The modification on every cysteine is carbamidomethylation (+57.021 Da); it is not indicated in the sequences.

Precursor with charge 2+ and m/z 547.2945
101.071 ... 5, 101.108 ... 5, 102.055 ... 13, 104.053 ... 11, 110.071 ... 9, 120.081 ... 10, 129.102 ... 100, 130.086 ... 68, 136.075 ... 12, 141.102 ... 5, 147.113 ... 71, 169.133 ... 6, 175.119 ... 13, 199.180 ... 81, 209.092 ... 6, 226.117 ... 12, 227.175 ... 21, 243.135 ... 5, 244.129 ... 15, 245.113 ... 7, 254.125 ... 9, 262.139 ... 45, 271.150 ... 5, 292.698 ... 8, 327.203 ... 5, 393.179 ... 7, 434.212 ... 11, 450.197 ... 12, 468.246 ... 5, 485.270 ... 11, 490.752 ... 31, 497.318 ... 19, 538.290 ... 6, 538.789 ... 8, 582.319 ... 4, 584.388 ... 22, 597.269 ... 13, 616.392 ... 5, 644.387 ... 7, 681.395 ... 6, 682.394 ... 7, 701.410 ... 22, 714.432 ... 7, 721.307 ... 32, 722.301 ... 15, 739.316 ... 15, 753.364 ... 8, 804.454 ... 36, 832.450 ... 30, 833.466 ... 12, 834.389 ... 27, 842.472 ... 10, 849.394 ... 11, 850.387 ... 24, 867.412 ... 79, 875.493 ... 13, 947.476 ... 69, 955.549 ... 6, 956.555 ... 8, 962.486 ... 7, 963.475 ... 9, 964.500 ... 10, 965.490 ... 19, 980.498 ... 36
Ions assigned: 147.113 is y1, 262.139 is y2, 393.179 is y3, 450.197 is y4, 597.269 is y5, 753.364 is y6, 867.412 is y7, 434.212 is y7++, 980.498 is y8, 490.752 is y8++, 227.175 is b2, 497.318 is b4, 644.387 is b5, 701.410 is b6, 832.450 is b7, 947.476 is b8, 129.102 is y1-H2O, 130.086 is y1-NH3, 244.129 is y2-H2O, 245.113 is y2-NH3, 850.387 is y7-NH3, 962.486 is y8-H2O, 963.475 is y8-NH3, 199.180 is a2, 616.392 is a5, 804.454 is a7, 538.290 is precursor-H2O++, 271.150 is int NR, 101.108 is K immonium, 104.053 is M immonium, 120.081 is F immonium
Peptide candidates:
  LLNRFGMDK: confident, 99%
PTMs: none
Monoisotopic mass: 1092.5750 Da
Mass error: -0.5 ppm
Explained intensity: 71%
Source protein: Large ribosomal subunit protein uL18 (RPL5, P46777)
Organism: Homo sapiens
Observed mass: 1092.574 Da
Order not fixed by the main ion series: none

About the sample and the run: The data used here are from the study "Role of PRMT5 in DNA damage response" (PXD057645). Sampled organism(s): Homo sapiens. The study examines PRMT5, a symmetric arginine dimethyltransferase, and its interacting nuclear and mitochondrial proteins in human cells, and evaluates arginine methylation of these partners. Peptides were produced with trypsin as the protease. Fragmentation: HCD; instrument: Orbitrap Exploris 240.